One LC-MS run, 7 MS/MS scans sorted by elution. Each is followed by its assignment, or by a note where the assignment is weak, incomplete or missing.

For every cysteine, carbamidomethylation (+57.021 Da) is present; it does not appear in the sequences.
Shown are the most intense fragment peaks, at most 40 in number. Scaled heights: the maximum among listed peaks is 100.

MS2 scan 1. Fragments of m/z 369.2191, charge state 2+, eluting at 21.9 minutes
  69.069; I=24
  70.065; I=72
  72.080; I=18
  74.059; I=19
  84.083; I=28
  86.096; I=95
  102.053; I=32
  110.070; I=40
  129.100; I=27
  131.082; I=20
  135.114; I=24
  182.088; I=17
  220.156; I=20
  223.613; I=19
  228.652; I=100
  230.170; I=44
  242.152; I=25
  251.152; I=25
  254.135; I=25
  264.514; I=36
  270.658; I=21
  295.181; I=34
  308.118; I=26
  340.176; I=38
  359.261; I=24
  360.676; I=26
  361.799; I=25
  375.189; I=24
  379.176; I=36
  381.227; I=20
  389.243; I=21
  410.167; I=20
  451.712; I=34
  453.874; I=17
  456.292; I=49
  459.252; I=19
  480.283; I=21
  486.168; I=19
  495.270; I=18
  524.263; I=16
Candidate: unassigned

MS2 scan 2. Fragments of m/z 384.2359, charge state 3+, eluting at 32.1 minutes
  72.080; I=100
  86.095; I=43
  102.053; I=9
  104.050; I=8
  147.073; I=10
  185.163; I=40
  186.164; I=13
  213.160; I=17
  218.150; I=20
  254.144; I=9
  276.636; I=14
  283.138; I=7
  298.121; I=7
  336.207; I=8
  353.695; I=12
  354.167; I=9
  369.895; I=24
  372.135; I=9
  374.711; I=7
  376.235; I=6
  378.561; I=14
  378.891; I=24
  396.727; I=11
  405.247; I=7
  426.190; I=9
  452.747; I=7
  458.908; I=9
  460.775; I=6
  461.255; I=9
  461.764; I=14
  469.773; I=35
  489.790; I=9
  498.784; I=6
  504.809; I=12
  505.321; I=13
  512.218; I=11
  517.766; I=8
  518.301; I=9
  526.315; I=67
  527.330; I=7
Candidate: unknown

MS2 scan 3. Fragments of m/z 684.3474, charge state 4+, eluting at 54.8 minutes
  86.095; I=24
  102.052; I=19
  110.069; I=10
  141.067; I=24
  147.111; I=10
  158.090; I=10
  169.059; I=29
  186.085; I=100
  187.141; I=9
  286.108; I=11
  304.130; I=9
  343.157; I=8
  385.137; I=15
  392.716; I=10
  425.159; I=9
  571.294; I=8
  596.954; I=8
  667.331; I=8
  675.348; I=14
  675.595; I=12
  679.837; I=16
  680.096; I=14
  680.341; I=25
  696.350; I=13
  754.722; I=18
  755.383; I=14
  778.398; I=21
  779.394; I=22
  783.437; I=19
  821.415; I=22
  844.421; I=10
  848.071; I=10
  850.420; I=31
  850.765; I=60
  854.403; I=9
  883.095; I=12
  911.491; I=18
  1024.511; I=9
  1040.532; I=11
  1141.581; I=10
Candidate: ANSEATLGTYKGDATLTEGAAESLHVK, 0.40
Peak labels:
ion	m/z
imm(L/I)	86.095
imm(H)	110.069
y1+	147.111
a2+	158.090
b2-NH3+	169.059
b2+	186.085
b4-NH3+	385.137
y11++	571.294
precursor-H2O++++	679.837
y22+++	754.722
y23+++	778.398
y7+	783.437
y24+++	821.415
y25+++	850.420
y9+	911.491
y20++	1024.511
y10+	1040.532
y11+	1141.581

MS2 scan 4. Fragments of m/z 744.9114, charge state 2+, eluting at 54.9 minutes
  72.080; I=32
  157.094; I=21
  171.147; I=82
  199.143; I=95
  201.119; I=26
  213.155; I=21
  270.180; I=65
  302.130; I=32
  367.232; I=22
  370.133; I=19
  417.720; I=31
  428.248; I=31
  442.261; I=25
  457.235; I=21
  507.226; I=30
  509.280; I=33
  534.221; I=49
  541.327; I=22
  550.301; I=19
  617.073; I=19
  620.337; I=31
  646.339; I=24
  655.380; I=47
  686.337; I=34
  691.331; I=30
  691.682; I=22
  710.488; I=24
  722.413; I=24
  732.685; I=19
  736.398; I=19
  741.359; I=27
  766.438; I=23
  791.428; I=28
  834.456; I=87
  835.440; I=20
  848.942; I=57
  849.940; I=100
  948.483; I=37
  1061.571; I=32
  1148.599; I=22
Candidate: VVAASLNPIDYK[Carbamyl]R, 0.90
Modified residues: carbamylation on K12 | Chemical formula: C66H109N19O20
Peak labels:
ion	m/z
imm(V)	72.080
a2+	171.147
b2+	199.143
b3+	270.180
b5+	428.248
y3+	509.280
b6+	541.327
b7+	655.380
precursor-NH3++	736.398
y7+	948.483
y8+	1061.571
y9+	1148.599

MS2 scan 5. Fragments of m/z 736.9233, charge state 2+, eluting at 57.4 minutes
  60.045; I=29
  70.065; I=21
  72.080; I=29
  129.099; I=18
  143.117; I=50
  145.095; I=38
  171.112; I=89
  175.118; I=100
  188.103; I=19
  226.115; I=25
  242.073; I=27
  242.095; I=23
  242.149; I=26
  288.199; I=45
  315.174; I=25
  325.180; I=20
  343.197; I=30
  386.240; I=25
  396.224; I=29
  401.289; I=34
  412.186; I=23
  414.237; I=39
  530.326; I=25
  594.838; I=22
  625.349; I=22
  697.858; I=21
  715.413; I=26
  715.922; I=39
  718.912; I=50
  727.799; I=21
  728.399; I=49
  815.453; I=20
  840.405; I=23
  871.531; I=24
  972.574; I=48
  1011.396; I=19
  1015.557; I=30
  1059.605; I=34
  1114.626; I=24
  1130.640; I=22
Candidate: VAATASTGK[Carbamyl]LELLR, 0.90
Modified residues: carbamylation on K9 | Chemical formula: C63H113N19O21
Peak labels:
ion	m/z
imm(S)	60.045
imm(V)	72.080
a2+	143.117
b2+	171.112
y1+	175.118
b3+	242.149
y2+	288.199
b4-H2O+	325.180
b4+	343.197
a5+	386.240
b5-H2O+	396.224
y3+	401.289
b5+	414.237
y4+	530.326
precursor-NH3++	728.399
y7+	871.531
y8+	972.574
y9+	1059.605
y10+	1130.640

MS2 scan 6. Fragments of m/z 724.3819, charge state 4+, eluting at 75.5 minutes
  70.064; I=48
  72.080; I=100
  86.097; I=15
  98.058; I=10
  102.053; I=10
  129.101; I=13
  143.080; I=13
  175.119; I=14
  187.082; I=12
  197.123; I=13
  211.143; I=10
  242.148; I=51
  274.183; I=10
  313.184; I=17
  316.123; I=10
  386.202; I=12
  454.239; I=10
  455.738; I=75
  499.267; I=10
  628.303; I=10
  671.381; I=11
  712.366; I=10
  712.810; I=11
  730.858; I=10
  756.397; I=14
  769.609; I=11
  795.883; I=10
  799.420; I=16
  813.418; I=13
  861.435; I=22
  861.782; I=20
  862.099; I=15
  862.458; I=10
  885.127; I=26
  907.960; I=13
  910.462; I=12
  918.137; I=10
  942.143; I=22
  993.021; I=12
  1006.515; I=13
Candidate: AAVAWEAGKPLVIEEVEVAPPQANEVR with a sodium ion in place of a proton (+21.982 Da) (unlocalised), 0.40
Peak labels:
ion	m/z
imm(P)	70.064
imm(V)	72.080
imm(L/I)	86.097
imm(E)	102.053
b2+	143.080
y1+	175.119
internal-PL	211.143
b3+	242.148
y2+	274.183
b4+	313.184
internal-WE	316.123
y3-NH3+	386.202
y8++	455.738
b5+	499.267
b6+	628.303
y21+++	756.397
y22+++	799.420
y7+	813.418
y23+++	861.435
y24+++	885.127
b17++	907.960
y8+	910.462
y25+++	918.137
b19++	993.021

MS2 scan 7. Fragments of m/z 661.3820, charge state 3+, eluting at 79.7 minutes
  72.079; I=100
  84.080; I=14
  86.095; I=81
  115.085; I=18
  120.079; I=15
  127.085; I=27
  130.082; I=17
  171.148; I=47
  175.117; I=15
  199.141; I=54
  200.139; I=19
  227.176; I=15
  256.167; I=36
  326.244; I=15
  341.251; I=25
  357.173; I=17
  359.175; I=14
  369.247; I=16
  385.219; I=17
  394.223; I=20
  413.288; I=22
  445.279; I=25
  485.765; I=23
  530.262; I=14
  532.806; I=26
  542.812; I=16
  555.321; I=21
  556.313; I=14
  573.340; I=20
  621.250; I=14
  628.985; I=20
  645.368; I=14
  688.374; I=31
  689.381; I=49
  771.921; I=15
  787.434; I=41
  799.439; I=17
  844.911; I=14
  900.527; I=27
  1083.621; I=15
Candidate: VVGLAAGSNVTLLVDQVK[Carbamyl]R, 0.85
Modified residues: carbamylation on K18 | Chemical formula: C86H152N26O27
Peak labels:
ion	m/z
imm(V)	72.079
imm(L/I)	86.095
a2+	171.148
y1+	175.117
b2+	199.141
internal-LL	227.176
b3+	256.167
internal-LLV	326.244
a4+	341.251
b4+	369.247
y6-H2O++	385.219
y6++	394.223
y3+	445.279
y4-NH3+	556.313
y4+	573.340
y5+	688.374
y14++	771.921
y6+	787.434
y7+	900.527

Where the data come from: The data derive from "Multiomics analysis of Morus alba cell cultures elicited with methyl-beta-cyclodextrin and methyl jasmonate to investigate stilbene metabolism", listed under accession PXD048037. Sampled organism(s): Morus alba. The sample: material: suspension culture cells; extract: total protein, phenol extraction, tryptic digest. The protease here was trypsin. Mass spectrometer: 6550 iFunnel Q-TOF LC/MS. Fragmentation method: CID.